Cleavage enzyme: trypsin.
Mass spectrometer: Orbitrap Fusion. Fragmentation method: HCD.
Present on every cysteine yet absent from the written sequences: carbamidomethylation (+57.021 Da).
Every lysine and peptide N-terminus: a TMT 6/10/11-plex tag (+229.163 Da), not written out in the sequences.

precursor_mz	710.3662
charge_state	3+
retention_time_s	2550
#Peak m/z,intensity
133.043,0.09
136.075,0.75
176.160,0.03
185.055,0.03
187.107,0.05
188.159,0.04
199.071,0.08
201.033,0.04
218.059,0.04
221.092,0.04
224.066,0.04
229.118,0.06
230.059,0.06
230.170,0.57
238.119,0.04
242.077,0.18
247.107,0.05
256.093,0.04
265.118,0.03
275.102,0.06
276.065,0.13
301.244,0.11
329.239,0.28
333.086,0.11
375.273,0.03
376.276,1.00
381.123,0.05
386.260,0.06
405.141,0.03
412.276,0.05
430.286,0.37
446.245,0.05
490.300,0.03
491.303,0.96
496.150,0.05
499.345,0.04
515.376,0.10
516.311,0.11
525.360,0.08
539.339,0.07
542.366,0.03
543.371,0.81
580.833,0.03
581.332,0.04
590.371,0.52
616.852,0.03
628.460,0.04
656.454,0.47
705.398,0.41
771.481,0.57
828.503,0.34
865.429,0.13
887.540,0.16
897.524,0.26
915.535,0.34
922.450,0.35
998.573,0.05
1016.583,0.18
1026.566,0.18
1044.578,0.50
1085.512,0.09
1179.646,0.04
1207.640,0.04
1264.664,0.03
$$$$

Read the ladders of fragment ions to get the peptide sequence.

Converting the precursor at m/z 710.3662 (3+) to neutral mass gives 2128.077 Da.

y-ion ladder, read starting at the C-terminus, from H2O plus a proton (19.018):
y1 376.276: +357.258 = K(+229.16)
y2 491.303: +115.027 = D
y3 590.371: +99.068 = V
y4 705.398: +115.027 = D
y5 865.429: +160.031 = C(+57.02)
y6 922.450: +57.021 = G
y7 1085.512: +163.062 = Y
What remains between the final y ion and the whole peptide (MH+)? 1043.57 = a gap of unknown composition

Beginning at a proton (1.007), read the b ions from the N-terminus:
b1 329.239: +328.232 = V with the terminal +229.16
b2 430.286: +101.047 = T
b3 543.371: +113.085 = L/I
b4 656.454: +113.083 = L/I
b5 771.481: +115.027 = D
b6 828.503: +57.022 = G
b7 915.535: +87.032 = S
b8 1044.578: +129.043 = E
b9 1207.640: +163.062 = Y
b10 1264.664: +57.024 = G

matched_peptide = VTLLDGSEYGCDVDK; calculated_mass = 2128.076 Da. The masses do not tell L from I, so that choice is not read from the ladders.

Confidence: very high
Fragment annotation:
133.043,imm(C(cam))
136.075,imm(Y)
218.059,int GC
221.092,int YG
229.118,int LD
230.170,tag ion
276.065,int CD
301.244,a1+
329.239,b1+
333.086,int GCD
376.276,y1+
381.123,int YGC
412.276,b2-H2O+
430.286,b2+
491.303,y2+
496.150,int YGCD
515.376,a3+
525.360,b3-H2O+
543.371,b3+
590.371,y3+
628.460,a4+
656.454,b4+
705.398,y4+
771.481,b5+
828.503,b6+
865.429,y5+
887.540,a7+
897.524,b7-H2O+
915.535,b7+
922.450,y6+
1016.583,a8+
1026.566,b8-H2O+
1044.578,b8+
1085.512,y7+
1179.646,a9+
1207.640,b9+
1264.664,b10+